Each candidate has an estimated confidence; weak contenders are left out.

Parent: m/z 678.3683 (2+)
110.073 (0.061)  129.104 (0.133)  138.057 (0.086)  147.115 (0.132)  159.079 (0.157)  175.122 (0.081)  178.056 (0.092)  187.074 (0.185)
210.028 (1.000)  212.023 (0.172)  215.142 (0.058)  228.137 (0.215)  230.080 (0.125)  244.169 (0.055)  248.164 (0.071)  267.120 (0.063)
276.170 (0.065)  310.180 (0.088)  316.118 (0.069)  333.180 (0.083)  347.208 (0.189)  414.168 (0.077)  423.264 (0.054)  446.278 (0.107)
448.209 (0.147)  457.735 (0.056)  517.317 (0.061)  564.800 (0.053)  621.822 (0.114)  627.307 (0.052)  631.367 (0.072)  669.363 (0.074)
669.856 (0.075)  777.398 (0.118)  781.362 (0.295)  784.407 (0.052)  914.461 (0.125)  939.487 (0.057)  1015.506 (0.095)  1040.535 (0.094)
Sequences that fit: {"INLTHSWQQTK": "99%"}
Chemical formula: C60H94N18O18 | Calculated monoisotopic mass: 1354.6993 Da | Mass error: +16.7 ppm | Bonds covered: 7 of 10 | Precursor neutral mass: 1354.722 Da | Residues the ladder does not order: S6-Q9
Ion assignments: 147.115 (y1), 248.164 (y2), 777.398 (y6), 914.461 (y7), 457.735 (y7 2+), 1015.506 (y8), 564.800 (y9 2+), 621.822 (y10 2+), 228.137 (b2), 129.104 (y1-H2O), 669.363 (prec-H2O 2+), 669.856 (prec-NH3 2+), 110.073 (imm. H)

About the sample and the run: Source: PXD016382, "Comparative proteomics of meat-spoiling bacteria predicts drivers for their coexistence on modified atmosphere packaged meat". Sample details: material: bacterial cells; medium: meat simulation medium; time: exponential growth phase. enzyme=trypsin. Which instrument and fragmentation? Q Exactive HF-X and HCD.